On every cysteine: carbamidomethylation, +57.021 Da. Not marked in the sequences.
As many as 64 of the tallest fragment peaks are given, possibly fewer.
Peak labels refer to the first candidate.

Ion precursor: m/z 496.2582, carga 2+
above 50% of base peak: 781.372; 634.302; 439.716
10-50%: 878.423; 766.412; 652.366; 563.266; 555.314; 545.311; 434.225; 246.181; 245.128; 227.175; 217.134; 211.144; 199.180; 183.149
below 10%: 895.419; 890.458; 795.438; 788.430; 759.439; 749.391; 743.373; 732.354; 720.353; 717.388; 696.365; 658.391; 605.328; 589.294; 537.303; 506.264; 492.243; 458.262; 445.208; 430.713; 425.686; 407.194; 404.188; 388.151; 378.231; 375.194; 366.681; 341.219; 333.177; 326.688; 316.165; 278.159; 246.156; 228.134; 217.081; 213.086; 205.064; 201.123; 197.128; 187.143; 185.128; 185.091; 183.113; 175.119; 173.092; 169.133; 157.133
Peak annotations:
m/z 333.177: y3
m/z 434.225: y4
m/z 563.266: y5
m/z 634.302: y6
m/z 781.372: y7
m/z 878.423: y8
m/z 439.716: y8^2
m/z 211.144: b2
m/z 430.713: y8-18^2
m/z 183.149: a2
m/z 217.134: internal-PF-28
m/z 245.128: internal-PF
m/z 316.165: internal-PFA
m/z 445.208: internal-PFAE
Likeliest peptide: LPFAETGEK (confidence 99%)
Modifications: none; Calculated mass: 990.5022 Da; Share of listed intensity explained: 53%; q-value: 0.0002; Observed mass: 990.502 Da
Probably co-isolated: LLNPPPDVK (2+, m/z 496.79): b2 227.175, y2 246.181, b3 341.219, y4 458.262, y5 555.314, y6 652.366, y7 766.412

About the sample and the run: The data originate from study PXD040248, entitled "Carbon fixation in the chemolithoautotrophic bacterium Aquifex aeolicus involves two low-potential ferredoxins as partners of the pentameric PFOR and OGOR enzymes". Sample from Aquifex aeolicus. Proteolytic enzyme: trypsin. How were the spectra acquired? On Q Exactive, using HCD.